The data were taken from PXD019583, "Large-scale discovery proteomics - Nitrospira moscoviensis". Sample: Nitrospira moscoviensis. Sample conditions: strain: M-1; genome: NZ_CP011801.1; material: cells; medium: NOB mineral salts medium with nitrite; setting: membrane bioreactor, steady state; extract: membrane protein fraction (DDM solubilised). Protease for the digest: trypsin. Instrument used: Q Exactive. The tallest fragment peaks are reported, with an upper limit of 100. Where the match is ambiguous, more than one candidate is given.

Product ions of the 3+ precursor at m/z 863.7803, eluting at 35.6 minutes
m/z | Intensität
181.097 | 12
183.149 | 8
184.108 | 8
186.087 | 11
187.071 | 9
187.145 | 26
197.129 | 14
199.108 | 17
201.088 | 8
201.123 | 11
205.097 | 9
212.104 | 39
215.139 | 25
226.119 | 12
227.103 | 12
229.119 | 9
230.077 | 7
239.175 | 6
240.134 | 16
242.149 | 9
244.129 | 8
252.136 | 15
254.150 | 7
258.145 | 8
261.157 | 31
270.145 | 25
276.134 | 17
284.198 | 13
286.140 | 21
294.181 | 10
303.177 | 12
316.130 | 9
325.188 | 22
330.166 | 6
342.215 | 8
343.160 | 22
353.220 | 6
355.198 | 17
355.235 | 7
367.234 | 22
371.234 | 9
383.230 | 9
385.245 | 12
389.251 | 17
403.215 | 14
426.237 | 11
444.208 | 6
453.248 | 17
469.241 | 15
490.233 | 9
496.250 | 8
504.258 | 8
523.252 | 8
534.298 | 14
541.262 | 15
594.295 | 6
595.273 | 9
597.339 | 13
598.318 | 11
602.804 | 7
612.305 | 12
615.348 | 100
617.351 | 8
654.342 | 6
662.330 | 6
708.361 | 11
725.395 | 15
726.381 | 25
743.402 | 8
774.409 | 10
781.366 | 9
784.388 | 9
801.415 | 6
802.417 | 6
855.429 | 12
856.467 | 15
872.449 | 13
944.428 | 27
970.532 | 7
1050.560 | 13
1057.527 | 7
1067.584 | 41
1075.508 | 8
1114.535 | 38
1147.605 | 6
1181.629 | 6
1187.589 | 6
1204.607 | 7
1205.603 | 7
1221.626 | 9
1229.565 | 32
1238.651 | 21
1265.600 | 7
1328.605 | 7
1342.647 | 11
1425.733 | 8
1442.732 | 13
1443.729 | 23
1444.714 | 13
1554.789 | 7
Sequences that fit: {"APTLNDLFFQGFGNPNLQPEKNK": 0.99}
Calculated mass: 2588.3023 Da
Error: +6.5 ppm
Explained intensity: 49%
Species: Nitrospira moscoviensis
Measured neutral mass: 2588.319 Da
Peak identities:
261.157 y2+ +NK
389.251 y3+ +K
615.348 y5+ +PE
743.402 y6+ +Q
970.532 y8+ +NL
1067.584 y9+ +P
534.298 y9++
1181.629 y10+ +N
1238.651 y11+ +G
1442.732 y13+ +GF
270.145 b3+ +APT
383.230 b4+ +L
612.305 b6+ +ND
725.395 b7+ +L
872.449 b8+ +F
1204.607 b11+ +FQG
244.129 y2-NH3+
597.339 y5-H2O+
598.318 y5-NH3+
726.381 y6-NH3+
1050.560 y9-NH3+
1221.626 y11-NH3+
1425.733 y13-NH3+
252.136 b3-H2O+
594.295 b6-H2O+
595.273 b6-NH3+
708.361 b7-NH3+
855.429 b8-NH3+
1187.589 b11-NH3+
242.149 a3+
355.235 a4+
325.188 PNL internal
343.160 LND internal
355.198 PEK internal
426.237 PTLN internal
444.208 TLND internal
453.248 PNLQ internal
469.241 PEKN internal
490.233 NDLF internal
523.252 DLFF internal
541.262 PTLND internal
1205.603 b11+ isotope
1443.729 y13+ isotope